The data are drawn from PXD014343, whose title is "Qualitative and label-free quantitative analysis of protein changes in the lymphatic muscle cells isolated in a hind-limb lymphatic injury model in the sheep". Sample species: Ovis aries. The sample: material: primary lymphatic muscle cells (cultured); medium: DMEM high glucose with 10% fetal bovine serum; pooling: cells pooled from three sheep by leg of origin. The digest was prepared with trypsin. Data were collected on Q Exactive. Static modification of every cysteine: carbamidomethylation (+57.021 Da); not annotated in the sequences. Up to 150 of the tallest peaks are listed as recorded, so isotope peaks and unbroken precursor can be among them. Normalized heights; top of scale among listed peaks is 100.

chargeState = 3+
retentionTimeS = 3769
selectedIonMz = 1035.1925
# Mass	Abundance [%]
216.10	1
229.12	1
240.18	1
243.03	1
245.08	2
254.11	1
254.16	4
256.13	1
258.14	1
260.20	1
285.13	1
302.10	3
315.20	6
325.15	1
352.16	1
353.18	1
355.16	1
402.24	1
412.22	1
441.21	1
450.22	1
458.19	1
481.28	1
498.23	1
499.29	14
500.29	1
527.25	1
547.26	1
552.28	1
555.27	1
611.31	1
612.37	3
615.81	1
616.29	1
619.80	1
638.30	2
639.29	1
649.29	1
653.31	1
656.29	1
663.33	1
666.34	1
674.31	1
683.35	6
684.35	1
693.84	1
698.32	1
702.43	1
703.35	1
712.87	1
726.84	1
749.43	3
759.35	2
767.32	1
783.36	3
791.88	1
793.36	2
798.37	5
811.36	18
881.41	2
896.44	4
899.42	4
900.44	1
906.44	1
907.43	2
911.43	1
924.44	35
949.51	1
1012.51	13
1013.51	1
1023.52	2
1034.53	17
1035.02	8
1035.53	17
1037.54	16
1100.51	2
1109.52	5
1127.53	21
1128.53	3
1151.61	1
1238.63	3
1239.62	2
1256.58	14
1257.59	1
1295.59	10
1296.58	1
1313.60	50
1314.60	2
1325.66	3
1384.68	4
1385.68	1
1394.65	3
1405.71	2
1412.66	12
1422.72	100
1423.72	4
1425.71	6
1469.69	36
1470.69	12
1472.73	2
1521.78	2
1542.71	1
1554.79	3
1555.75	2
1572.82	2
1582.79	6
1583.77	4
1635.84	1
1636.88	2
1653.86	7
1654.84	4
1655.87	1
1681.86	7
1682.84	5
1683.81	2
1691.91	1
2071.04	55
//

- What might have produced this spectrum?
  RPSLNDDTLDEGVGLVPSSTTAEHIPSPAK, probability 99%

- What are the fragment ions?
  - 1422.72: y14
- 1313.60: b12
- 1469.69: b14
- 1127.53: b10
- 1037.54: y21-H2O 2+
- 499.29: y5
- 1256.58: b11
- 1012.51: b9
- 1412.66: b13
- 1470.69: b14 iso1
- 1295.59: b12-H2O
- 1681.86: b16
- 1425.71: y28 2+
- 1582.79: b15
- 315.20: y3
- 683.35: b6
- 798.37: b7
- 1109.52: b10-H2O
- 899.42: b8
- 254.16: b2
- 1423.72: y14 iso1
- 612.37: y6
- 302.10: int. DEG
- 1238.63: y12
- 1325.66: y13
- 1394.65: b13-H2O
- 783.36: b15-NH3 2+
- 749.43: y7
- 245.08: int. DE
- 1521.78: y15
- 881.41: b8-H2O
- 1314.60: b12 iso1
- 1405.71: y14-NH3
- 1151.61: y11
- 1691.91: y17
- 481.28: y5-H2O
- 949.51: y9
- 663.33: y13 2+
- 412.22: int. PSLN
- 353.18: int. PSPA
- 791.88: b15 2+
- 1013.51: b9 iso1
- 726.84: b14-NH3 2+
- 619.80: b11-H2O 2+
- 1257.59: b11 iso1
- 684.35: b6 iso1
- 229.12: int. LD
- 703.35: y14-NH3 2+
- 402.24: y4
- 611.31: y12-NH3 2+
- 450.22: b8 2+
- 441.21: b8-H2O 2+
- 527.25: int. PSLND
- 256.13: int. SPA
- 458.19: int. LNDD
- 500.29: y5 iso1
- 555.27: b10-H2O 2+
- 698.32: b13-NH3 2+

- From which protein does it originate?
  Hydroxymethylglutaryl-CoA synthase, cytoplasmic (JEQ12_006880, A0A836CU96), residues 1502 to 1531; it is shared, with other genes numbering 1.

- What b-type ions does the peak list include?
  b2, b6, b7, b8, b9, b10, b11, b12, b13, b14, b15 and b16.

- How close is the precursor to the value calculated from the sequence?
  The m/z should be 1035.1896 in theory, so the error is +2.8 ppm.